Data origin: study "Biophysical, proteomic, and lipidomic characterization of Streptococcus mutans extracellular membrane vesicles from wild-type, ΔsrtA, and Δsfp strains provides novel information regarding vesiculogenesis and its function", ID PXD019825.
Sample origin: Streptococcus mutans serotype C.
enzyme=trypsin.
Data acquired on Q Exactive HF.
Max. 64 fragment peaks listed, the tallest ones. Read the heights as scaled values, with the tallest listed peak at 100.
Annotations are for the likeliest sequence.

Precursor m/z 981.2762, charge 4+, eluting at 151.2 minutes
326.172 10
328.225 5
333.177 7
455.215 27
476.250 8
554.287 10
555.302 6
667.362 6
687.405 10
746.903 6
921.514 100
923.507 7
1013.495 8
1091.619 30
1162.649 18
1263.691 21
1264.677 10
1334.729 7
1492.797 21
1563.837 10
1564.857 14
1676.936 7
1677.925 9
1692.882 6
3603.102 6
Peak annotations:
326.172	int PEV
328.225	b3
333.177	y3
455.215	int PEVE
476.250	int KEAF
554.287	b5-NH3
667.362	int PEVEVI
687.405	y7
746.903	y16++
921.514	y9
1091.619	y11
1162.649	y12
1263.691	y13
1334.729	y14
1492.797	y16
1563.837	y17
1676.936	y18
1677.925	y18 isotope
1692.882	b15
What it could be:
- TLIENGFVETIKEAFPEVEVIAGTATAGIPHGAIIADK	0.90
Modified residues: none
Elemental formula: C178H285N43O56
Backbone bonds with an ion: 12 of 37
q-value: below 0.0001
Source protein: Orotate phosphoribosyltransferase (pyrE, Q8DTV2)
Location: 50-87
Organism: Streptococcus mutans
Measured neutral mass: 3921.076 Da
Order not fixed by the main ion series: T1-I3, E4-F15, P16-V20, G23-T24, G28-I29, P30-H31, G32-I35, A36-K38